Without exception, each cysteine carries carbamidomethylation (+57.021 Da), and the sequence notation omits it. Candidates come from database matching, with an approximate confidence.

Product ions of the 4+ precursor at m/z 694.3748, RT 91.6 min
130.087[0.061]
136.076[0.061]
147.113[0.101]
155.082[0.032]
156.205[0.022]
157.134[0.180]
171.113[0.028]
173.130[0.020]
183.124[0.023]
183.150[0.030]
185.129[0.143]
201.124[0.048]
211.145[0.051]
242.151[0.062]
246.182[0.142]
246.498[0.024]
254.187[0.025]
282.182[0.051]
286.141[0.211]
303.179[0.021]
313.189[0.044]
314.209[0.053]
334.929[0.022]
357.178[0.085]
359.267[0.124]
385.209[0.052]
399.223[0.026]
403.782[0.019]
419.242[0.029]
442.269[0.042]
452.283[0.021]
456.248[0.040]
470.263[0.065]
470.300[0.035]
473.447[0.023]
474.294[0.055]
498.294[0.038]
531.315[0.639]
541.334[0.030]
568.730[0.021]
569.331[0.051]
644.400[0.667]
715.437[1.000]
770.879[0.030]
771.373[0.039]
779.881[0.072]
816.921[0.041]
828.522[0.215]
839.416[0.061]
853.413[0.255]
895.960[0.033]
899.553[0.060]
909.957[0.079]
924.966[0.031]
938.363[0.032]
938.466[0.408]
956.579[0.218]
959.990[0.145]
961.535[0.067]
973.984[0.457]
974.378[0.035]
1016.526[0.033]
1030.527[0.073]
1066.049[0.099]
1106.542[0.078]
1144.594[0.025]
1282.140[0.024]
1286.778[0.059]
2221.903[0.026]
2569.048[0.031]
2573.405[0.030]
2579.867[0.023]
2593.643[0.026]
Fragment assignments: 147.113: y1+, 246.182: y2+, 359.267: y3+, 474.294: y4+, 531.315: y5+, 644.400: y6+, 715.437: y7+, 828.522: y8+, 899.553: y9+, 956.579: y10+, 779.881: b15++, 853.413: b16++, 909.957: b17++, 938.466: b18++, 973.984: b19++, 1030.527: b20++, 1066.049: b21++, 130.087: y1-NH3+, 770.879: b15-H2O++, 771.373: b15-NH3++, 157.134: internal AI-CO, 171.113: internal IG, 185.129: internal AI, 242.151: internal IGA, 286.141: internal IGD, 313.189: internal GAIA, 357.178: internal AIGD, 385.209: internal GDLV, 399.223: internal IGDL
Putative IDs:
  AGADEERAETARLTSFIGAIAIGDLVK (fairly high, 90%)
PTMs: none; Chemical formula: C120H200N34O41; Precursor error: +3.3 ppm; Matched intensity: 77%; Cleavages seen: 12 of 26; Stretches of unproven order: A1-S15

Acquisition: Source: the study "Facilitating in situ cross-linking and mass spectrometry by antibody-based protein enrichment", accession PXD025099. Derived from Homo sapiens. Protein digestion was performed with trypsin. Instrument used: Q Exactive HF. Fragmentation used: HCD.